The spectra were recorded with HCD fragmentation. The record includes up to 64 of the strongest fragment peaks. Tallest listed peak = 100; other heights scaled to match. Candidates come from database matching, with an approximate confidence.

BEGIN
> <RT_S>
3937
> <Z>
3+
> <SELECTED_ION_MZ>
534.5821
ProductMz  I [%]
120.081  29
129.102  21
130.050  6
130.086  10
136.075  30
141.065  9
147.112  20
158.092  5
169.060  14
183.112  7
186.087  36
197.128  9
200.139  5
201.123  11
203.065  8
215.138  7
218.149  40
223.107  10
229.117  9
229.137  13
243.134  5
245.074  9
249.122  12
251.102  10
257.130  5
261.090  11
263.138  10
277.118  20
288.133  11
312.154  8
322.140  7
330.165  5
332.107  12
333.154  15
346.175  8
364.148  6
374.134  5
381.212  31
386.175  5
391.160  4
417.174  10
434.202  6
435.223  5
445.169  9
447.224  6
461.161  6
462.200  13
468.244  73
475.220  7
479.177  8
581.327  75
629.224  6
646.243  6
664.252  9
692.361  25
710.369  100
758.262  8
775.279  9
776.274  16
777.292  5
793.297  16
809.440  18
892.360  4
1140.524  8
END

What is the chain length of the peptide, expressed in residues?
Residue count: 14.

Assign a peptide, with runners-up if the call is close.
{"ANFESDEVELSYAK": "99%"}

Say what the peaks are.
y6	710.369
y5	581.327
y4	468.244
y2	218.149
b2	186.087
y3	381.212
immonium Y	136.075
immonium F	120.081
y6-18	692.361
y1-18	129.102
y1	147.112
FE internal	277.118
y7	809.440
b7	793.297
b7-17	776.274
b3	333.154
b2-17	169.060
b4	462.200
FE-28 internal	249.122
ESD internal	332.107
y2-17	201.123
y1-17	130.086
SY-28 internal	223.107
SY internal	251.102
b6	664.252
DE internal	245.074
b4-17	445.169
b7-18	775.279
EV internal	229.117
ELS-18 internal	312.154
SD internal	203.065
FESD internal	479.177
EL-28 internal	215.138
SYA internal	322.140
b6-18	646.243
a4	434.202
FES internal	364.148
ELS internal	330.165
y2-18	200.139
EL internal	243.134
a2	158.092
LSYA internal	435.223
b8	892.360
NFE internal	391.160

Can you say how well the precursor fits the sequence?
The calculated m/z is 534.5825, so the error is -0.8 ppm.

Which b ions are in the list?
b2, b3, b4, b6, b7 and b8.

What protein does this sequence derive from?
Heterogeneous nuclear ribonucleoprotein U (HNRNPU, Q00839), residues 410 to 423.

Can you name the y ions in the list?
y1, y2, y3, y4, y5, y6 and y7.